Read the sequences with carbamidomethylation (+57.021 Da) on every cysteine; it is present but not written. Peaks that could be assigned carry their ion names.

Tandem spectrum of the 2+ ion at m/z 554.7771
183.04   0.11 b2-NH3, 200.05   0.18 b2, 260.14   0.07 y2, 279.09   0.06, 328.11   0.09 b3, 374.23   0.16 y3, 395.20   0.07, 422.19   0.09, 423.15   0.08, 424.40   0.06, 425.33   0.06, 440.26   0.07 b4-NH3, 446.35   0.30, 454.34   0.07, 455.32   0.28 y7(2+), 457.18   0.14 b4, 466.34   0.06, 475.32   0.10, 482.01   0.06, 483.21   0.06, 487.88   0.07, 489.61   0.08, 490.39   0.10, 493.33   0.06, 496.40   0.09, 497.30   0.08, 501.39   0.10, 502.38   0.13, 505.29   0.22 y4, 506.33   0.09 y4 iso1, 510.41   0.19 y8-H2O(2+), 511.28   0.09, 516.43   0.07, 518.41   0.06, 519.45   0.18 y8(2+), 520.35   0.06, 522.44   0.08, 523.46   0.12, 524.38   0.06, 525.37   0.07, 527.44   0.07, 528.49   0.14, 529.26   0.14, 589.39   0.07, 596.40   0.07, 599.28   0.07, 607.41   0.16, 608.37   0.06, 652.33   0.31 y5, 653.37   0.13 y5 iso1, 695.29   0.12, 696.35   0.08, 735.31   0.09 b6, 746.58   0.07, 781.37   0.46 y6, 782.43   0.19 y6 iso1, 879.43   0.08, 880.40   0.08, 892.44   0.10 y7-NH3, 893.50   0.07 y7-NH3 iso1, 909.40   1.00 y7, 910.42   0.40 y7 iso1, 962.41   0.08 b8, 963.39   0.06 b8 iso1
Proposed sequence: AQQEFMNIK (confidence 0.99)
Elemental formula: C48H77N13O15S | Residues the ladder does not order: none

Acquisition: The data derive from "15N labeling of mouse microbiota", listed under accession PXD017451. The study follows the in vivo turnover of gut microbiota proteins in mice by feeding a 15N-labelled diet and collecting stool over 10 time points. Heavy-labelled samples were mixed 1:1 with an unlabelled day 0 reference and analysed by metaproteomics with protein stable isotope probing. Experimental condition: organism: Mus musculus gut microbiota; material: stool; treatment: 15N-labelled diet; mixture: labelled sample plus unlabelled day 0 reference. Cleaved with trypsin. Measured on LTQ Orbitrap Elite (CID). Fragment masses are of low resolution, good to about 0.5 m/z.